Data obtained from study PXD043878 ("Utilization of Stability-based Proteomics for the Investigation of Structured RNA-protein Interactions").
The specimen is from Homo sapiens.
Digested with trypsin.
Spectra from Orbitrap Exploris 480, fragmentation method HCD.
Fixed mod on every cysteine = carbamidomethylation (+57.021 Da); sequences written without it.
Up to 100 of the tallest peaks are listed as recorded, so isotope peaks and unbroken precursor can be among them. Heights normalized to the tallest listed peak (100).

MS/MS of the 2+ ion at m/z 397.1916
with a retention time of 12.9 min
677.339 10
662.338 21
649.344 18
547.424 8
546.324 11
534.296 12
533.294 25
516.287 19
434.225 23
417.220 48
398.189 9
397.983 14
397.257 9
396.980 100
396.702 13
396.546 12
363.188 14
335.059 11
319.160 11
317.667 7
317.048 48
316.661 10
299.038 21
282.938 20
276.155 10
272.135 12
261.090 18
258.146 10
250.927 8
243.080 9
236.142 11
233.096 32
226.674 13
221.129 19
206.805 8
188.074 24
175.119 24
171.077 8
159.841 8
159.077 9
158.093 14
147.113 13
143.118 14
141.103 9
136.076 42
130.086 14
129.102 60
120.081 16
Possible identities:
1. MEVASEK (prob. 99%)
Molecular formula: C32H56N8O13S; Calculated monoisotopic mass: 792.3688 Da; Mass error: -0.1 ppm; Cleavages seen: 6 of 6; Source protein: Nuclear pore complex protein Nup50 (NUP50, Q9UKX7); Organism: Homo sapiens
Labelled peaks:
y1-H2O 129.10
y1-NH3 130.09
y1 147.11
a2 233.10
b2-H2O 243.08
y2-H2O 258.15
b2 261.09
y2 276.16
y3 363.19
y4 434.23
y5 533.29
y5 13C 534.30
y6 662.34